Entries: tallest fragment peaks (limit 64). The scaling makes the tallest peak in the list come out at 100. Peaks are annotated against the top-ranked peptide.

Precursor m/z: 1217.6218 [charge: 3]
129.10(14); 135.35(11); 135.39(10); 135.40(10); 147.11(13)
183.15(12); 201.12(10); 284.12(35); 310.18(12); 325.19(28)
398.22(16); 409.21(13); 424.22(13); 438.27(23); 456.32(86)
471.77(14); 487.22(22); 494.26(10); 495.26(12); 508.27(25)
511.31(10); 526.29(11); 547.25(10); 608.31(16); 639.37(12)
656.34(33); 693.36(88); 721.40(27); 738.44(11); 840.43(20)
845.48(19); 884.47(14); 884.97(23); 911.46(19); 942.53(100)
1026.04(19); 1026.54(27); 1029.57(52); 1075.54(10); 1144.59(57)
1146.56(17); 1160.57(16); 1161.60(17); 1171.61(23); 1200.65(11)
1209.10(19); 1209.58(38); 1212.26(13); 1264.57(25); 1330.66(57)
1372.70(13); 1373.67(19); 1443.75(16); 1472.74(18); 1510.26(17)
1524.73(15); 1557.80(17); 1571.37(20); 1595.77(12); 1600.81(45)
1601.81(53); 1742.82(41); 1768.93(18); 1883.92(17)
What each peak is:
147.11  y(1)
456.32  y(4)
845.48  y(7)
942.53  y(8)
471.77  y(8)²⁺
1029.57  y(9)
1144.59  y(10)
1330.66  y(11)
1443.75  y(12)
1557.80  y(13)
884.47  y(15)²⁺
1026.04  y(18)²⁺
526.29  b(5)
639.37  b(6)
738.44  b(7)
1373.67  b(12)
1472.74  b(13)
1600.81  b(14)
1883.92  b(17)
129.10  y(1)-H2O
409.21  b(4)-H2O
508.27  b(5)-H2O
840.43  b(15)-H2O²⁺
1524.73  b(27)-H2O²⁺
201.12  a(2)
284.12  int PAD
325.19  int VQP
438.27  int PINL
487.22  int PPYE
494.26  int PADPI
608.31  int PADPIN
884.97  y(15)²⁺+i
1026.54  y(18)²⁺+i
1601.81  b(14)+i
Assignment: DLPTVLVYGHYDVQPADPINLWDSPPYEPVIK 0.99
Modifications: none
Chemical formula: C172H252N38O50
Mass error: +2.5 ppm
Matched intensity: 61%
Bond coverage: 16 of 31
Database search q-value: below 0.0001
Source protein: Beta-Ala-His dipeptidase (Celly_1612, F0RA92)
Observed mass: 3649.844 Da

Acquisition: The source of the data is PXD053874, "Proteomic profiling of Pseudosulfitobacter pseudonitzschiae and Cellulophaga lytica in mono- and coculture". Species listed for the study: Cellulophaga lytica and Pseudosulfitobacter pseudonitzschiae. Cells harvested from RMAR agar plates, lysed in SDS/DTT buffer by sonication, digested using protein aggregation capture on microparticles; nano-LC (nLC1000) Orbitrap Exploris 480 data-dependent MS/MS, label-free quantification with MaxQuant. Sample conditions: material: cells from agar colonies; medium: RMAR agar (1.2% agar). Digestion was done with trypsin. Acquisition: HCD on Orbitrap Exploris 480.